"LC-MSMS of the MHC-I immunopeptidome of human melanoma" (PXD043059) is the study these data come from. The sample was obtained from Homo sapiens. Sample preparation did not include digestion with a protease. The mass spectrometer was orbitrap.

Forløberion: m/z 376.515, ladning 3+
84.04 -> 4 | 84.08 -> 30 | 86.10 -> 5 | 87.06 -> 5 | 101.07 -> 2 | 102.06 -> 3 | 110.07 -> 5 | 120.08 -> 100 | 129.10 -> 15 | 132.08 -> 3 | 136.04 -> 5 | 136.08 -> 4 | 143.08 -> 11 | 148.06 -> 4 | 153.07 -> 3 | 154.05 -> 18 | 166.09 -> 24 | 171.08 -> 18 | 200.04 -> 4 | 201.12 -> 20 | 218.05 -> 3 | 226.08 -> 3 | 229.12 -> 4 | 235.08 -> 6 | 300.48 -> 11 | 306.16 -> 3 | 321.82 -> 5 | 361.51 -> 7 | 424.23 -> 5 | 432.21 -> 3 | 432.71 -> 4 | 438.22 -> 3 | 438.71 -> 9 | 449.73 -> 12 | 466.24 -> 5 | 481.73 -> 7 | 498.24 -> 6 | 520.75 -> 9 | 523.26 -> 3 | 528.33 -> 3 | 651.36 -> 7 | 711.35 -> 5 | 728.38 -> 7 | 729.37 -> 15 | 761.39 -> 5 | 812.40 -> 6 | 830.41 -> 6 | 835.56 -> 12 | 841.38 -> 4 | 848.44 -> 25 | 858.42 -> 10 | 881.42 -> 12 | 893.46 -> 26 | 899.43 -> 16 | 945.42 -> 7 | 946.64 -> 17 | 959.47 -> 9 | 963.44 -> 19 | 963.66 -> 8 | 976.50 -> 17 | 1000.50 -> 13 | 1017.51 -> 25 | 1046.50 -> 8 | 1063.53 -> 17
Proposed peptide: SM(+15.99)NQKRSNF (99%)
Modified residues: oxidation on M2
Elemental formula: C45H74N16O16S
Calculated mass: 1126.5189 Da
Bonds covered: 5 of 8
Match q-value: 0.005
Protein's organism: Homo sapiens
Fragment ions:
84.04 -> 4 immonium Q-17 | 84.08 -> 30 immonium K-17 | 86.10 -> 5 ? | 87.06 -> 5 immonium N | 101.07 -> 2 immonium Q | 102.06 -> 3 ? | 110.07 -> 5 ? | 120.08 -> 100 immonium F | 129.10 -> 15 ? | 132.08 -> 3 ? | 136.04 -> 5 ? | 136.08 -> 4 ? | 143.08 -> 11 ? | 148.06 -> 4 ? | 153.07 -> 3 ? | 154.05 -> 18 ? | 166.09 -> 24 y1 | 171.08 -> 18 b2-64 | 200.04 -> 4 ? | 201.12 -> 20 ? | 218.05 -> 3 ? | 226.08 -> 3 ? | 229.12 -> 4 ? | 235.08 -> 6 b2 | 300.48 -> 11 ? | 306.16 -> 3 ? | 321.82 -> 5 ? | 361.51 -> 7 ? | 424.23 -> 5 ? | 432.21 -> 3 ? | 432.71 -> 4 ? | 438.22 -> 3 ? | 438.71 -> 9 ? | 449.73 -> 12 ? | 466.24 -> 5 ? | 481.73 -> 7 b8^2 | 498.24 -> 6 ? | 520.75 -> 9 y8^2 | 523.26 -> 3 y4 | 528.33 -> 3 ? | 651.36 -> 7 y5 | 711.35 -> 5 ? | 728.38 -> 7 ? | 729.37 -> 15 ? | 761.39 -> 5 ? | 812.40 -> 6 ? | 830.41 -> 6 ? | 835.56 -> 12 ? | 841.38 -> 4 ? | 848.44 -> 25 ? | 858.42 -> 10 ? | 881.42 -> 12 ? | 893.46 -> 26 y7 | 899.43 -> 16 ? | 945.42 -> 7 b8-17 | 946.64 -> 17 ? | 959.47 -> 9 ? | 963.44 -> 19 ? | 963.66 -> 8 ? | 976.50 -> 17 y8-64 | 1000.50 -> 13 ? | 1017.51 -> 25 ? | 1046.50 -> 8 ? | 1063.53 -> 17 ?